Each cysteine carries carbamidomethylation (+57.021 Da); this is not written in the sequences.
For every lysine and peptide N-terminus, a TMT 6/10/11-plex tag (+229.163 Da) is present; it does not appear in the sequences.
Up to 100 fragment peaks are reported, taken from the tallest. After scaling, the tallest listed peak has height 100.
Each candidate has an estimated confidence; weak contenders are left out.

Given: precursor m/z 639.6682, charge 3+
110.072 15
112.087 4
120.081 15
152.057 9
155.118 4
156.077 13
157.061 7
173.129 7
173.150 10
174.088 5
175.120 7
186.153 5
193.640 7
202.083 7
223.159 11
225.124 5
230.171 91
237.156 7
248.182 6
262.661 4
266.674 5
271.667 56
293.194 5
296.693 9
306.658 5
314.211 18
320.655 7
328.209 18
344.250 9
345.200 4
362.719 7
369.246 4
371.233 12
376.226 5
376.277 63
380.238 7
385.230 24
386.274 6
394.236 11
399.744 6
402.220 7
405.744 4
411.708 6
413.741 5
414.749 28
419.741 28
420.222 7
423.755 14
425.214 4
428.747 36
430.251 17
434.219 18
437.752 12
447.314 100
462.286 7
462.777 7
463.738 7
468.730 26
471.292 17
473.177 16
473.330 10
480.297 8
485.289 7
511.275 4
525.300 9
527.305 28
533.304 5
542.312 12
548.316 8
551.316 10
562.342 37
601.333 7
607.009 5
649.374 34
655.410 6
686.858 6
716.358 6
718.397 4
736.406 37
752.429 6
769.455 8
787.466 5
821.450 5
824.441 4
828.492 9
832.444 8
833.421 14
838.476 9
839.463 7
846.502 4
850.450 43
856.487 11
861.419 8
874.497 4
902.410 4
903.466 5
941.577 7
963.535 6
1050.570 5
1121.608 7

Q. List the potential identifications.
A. RSS(ph)LNSINSSDAK - high or RS(ph)SLNSINSSDAK - very low
Too few site-determining ions to place the modification firmly.

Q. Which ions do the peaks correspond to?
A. y2+ 447.314 | tag ion 230.171 | y1+ 376.277 | b3-H3PO4++ 271.667 | y6+ 850.450 | y5+ 736.406 | y3+ 562.342 | b6-H3PO4++ 428.747 | y4+ 649.374 | b6-H2O++ 468.730 | b5-H3PO4++ 385.230 | b5++ 434.219 | b4-H3PO4++ 328.209 | y6-NH3+ 833.421 | b6-H3PO4+ 856.487 | b5-H3PO4+ 769.455 | y6-H2O+ 832.444 | b2++ 237.156 | internal NS 202.083 | b3++ 320.655 | b7-H3PO4++ 485.289 | b1++ 193.640 | y7+ 963.535 | b11-H3PO4++ 686.858 | b1+ 386.274 | b4-H3PO4+ 655.410 | precursor-H3PO4+++ 607.009 | internal NS-CO 174.088 | y8+ 1050.570 | b5-H2O++ 425.214 | immonium R-NH3 112.087 | y5-H2O+ 718.397

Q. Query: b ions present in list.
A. b1, b2, b3 and b5.

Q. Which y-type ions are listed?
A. y1, y2, y3, y4, y5, y6, y7 and y8.